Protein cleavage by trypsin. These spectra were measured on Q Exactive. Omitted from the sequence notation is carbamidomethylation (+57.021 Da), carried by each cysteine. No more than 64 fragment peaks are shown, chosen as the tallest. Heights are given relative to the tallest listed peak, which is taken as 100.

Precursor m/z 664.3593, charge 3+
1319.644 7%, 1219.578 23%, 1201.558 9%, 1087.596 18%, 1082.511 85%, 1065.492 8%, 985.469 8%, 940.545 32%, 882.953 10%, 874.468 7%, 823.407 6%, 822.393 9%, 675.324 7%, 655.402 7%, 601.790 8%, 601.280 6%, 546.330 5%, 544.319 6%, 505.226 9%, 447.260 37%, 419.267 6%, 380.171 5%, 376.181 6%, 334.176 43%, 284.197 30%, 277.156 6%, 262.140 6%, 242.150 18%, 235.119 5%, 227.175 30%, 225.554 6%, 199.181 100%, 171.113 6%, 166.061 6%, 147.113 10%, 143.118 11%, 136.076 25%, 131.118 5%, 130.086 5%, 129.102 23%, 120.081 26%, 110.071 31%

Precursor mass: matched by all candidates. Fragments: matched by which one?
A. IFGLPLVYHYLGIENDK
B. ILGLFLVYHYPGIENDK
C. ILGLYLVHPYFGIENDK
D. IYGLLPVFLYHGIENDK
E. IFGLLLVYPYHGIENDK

Option: C; peptide: ILGLYLVHPYFGIENDK. Matched b and y ions: 5 for A, 8 for B, 12 for C, 8 for D and 5 for E.

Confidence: firm, 99%
Matched peaks:
199.18 a2
1082.51 y9
334.18 internal GLY
447.26 internal LGLY
110.07 imm. H
227.18 b2
284.20 b3
120.08 imm. F
136.08 imm. Y
129.10 y1-H2O
1219.58 y10
143.12 internal LG-CO
147.11 y1
882.95 y15++
1201.56 y10-H2O
505.23 y4
822.39 y7
985.47 y8
1065.49 y9-NH3
675.32 y6
376.18 y3
262.14 y2
601.28 y5-NH3
171.11 internal LG
277.16 internal LY
235.12 internal HP
130.09 y1-NH3